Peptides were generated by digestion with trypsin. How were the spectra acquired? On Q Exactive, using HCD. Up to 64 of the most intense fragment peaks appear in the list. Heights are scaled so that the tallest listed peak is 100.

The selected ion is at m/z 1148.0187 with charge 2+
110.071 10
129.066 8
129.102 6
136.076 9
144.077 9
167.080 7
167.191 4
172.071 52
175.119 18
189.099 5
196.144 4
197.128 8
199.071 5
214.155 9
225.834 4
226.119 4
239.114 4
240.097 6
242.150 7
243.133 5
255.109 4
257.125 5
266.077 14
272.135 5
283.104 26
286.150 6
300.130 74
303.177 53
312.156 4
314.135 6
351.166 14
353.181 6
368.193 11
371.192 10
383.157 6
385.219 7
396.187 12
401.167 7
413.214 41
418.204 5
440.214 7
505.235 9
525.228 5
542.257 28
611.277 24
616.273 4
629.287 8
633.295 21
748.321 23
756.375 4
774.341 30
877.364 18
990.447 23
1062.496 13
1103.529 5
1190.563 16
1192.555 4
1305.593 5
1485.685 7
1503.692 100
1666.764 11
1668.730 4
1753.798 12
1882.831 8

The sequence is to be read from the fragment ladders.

Converting the precursor at m/z 1148.0187 (2+) to neutral mass gives 2294.023 Da.

y ions in order from the C-terminus, measured from water plus a proton (19.018):
y1 175.119: +156.101 = R
y2 303.177: +128.058 = Q
y3 418.204: +115.027 = D
y4 505.235: +87.031 = S
y5 633.295: +128.060 = Q
y6 748.321: +115.026 = D
y7 877.364: +129.043 = E
y9 1103.529: +226.165 = perhaps L/I + L/I
y10 1190.563: +87.034 = S
y? 1503.692: +313.129 = a gap, left open
y? 1666.764: +163.072 = Y
y? 1753.798: +87.034 = S
y? 1882.831: +129.033 = E
Beyond the last y ion, up to the whole peptide (MH+): 412.20 = a gap, left open

Start at 1.007 (a proton) and follow the b series from the N-terminus:
b? 172.071: +171.064 = a gap, perhaps G + N
b? 300.130: +128.059 = Q
b? 413.214: +113.084 = L/I
b? 542.257: +129.043 = E
b? 629.287: +87.030 = S
b? 990.447: +361.160 = a gap, left open
b? 1305.593: +315.146 = a gap, left open

From b 990.447, y 1503.692 and the neutral mass: 198.10 = a gap, perhaps P + T
From b 990.447, y 1190.563 and the neutral mass: 115.03 = D
From b 1305.593, y 1103.529 and the neutral mass: 113.08 = L/I
From b 1305.593, y 877.364 and the neutral mass: 113.08 = L/I

Reading, N- to C-terminus: [171.064]QLESY[198.10]DSLLEDQSDQR (unresolved stretches are given as masses). I and L are not distinguished.

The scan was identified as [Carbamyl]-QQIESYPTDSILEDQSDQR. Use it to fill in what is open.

- [Carbamyl]-Q: calculated 171.064, observed 171.064
- PT: calculated 198.100, observed 198.10
The whole peptide comes to 2294.030 Da, against 2294.023 measured.

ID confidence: probable
Peaks accounted for: 136.076 [immonium Y], 144.077 [a1], 172.071 [b1], 175.119 [y1], 214.155 [QI-28 internal], 242.150 [QI internal], 243.133 [IE internal], 272.135 [a2], 283.104 [b2-17], 286.150 [y2-17], 300.130 [b2], 303.177 [y2], 314.135 [PTD internal], 353.181 [QIE-18 internal], 371.192 [QIE internal], 385.219 [a3], 396.187 [b3-17], 401.167 [PTDS internal], 413.214 [b3], 418.204 [y3], 505.235 [y4], 525.228 [b4-17], 542.257 [b4], 611.277 [b5-18], 616.273 [y5-17], 629.287 [b5], 633.295 [y5], 748.321 [y6], 774.341 [b6-18], 877.364 [y7], 990.447 [b8], 1062.496 [y18^2], 1103.529 [y9], 1190.563 [y10], 1305.593 [b11], 1485.685 [y13-18], 1503.692 [y13], 1666.764 [y14], 1753.798 [y15], 1882.831 [y16]